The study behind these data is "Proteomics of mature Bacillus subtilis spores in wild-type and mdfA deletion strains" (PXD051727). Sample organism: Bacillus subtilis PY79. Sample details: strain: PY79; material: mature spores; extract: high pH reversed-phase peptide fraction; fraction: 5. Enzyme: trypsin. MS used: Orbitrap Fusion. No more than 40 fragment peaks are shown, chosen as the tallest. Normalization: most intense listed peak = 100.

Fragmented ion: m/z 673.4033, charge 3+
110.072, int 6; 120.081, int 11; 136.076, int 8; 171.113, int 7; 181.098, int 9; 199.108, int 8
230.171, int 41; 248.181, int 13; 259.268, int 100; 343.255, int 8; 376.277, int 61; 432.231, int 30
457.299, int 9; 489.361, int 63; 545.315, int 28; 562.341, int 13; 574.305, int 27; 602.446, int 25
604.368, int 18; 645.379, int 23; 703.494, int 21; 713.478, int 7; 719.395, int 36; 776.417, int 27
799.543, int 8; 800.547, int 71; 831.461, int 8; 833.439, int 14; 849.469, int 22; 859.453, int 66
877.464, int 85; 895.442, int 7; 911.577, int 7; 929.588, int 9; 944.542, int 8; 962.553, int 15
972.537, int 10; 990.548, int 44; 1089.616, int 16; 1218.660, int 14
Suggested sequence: [TMT6plex]-LGGFN[Deamidated]GTIVEPTILK[TMT6plex] [0.99]
Formula: C88[13C]8H158N18[15N]2O26 | Calculated monoisotopic mass: 2017.1865 Da | Error: +0.8 ppm | Share of listed intensity explained: 70% | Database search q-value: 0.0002
Peak labels:
* 877.46 = b7
* 800.55 = y5
* 859.45 = b7-18
* 489.36 = y2
* 376.28 = y1
* 990.55 = b8
* 230.17 = tag ion
* 719.40 = b5
* 776.42 = b6
* 602.45 = y3
* 849.47 = a7
* 703.49 = y4
* 604.37 = b4
* 1089.62 = b9
* 962.55 = a8
* 1218.66 = b10
* 120.08 = F immonium
* 972.54 = b8-18
* 457.30 = b3
* 181.10 = PT-18 internal
* 929.59 = y6
* 343.26 = b1
* 199.11 = PT internal
* 171.11 = PT-28 internal
* 911.58 = y6-18